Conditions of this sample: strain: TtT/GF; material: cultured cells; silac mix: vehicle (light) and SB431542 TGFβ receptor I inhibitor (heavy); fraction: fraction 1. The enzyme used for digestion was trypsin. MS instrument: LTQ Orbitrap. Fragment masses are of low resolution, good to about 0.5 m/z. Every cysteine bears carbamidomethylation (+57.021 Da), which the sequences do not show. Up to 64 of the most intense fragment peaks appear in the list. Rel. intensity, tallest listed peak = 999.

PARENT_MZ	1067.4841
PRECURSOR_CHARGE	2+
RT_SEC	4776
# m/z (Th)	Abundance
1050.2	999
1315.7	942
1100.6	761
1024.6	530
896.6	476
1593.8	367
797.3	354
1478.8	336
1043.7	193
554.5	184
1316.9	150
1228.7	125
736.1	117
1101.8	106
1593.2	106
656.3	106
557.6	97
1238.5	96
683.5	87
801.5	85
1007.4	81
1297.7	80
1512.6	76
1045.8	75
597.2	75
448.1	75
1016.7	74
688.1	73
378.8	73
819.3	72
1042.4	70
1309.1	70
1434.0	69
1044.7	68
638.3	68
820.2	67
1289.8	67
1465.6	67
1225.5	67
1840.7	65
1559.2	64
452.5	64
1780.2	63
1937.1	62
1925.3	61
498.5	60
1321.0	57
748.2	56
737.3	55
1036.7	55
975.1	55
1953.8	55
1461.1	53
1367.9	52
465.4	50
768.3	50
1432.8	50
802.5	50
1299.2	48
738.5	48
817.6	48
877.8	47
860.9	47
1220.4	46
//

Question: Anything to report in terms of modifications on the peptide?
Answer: Yes, the peptide bears a heavy SILAC label on R18.

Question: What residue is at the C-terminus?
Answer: Arginine, R.

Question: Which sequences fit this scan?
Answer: APDAWDYSQGFVNEEMIR(+6.02)
Confidence: 0.99

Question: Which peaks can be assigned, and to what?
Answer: 554.5 = y4 | 683.5 = y5 | 896.6 = y7 | 1043.7 = y8 | 1100.6 = y9 | 1228.7 = y10 | 1315.7 = y11 | 1478.8 = y12 | 1593.8 = y13 | 656.3 = b6 | 819.3 = b7 | 1238.5 = b11 | 1840.7 = b16 | 1953.8 = b17 | 1297.7 = y11-18 | 638.3 = b6-18 | 801.5 = b7-18 | 797.3 = y6 or y13^2 | 802.5 = b7-18 iso1 | 1044.7 = y8 iso1 | 1101.8 = y9 iso1

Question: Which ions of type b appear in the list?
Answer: b6, b7, b11, b16 and b17.

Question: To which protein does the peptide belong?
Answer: NADH-cytochrome b5 reductase 3 (Cyb5r3, Q9DCN2), residues 242 to 259.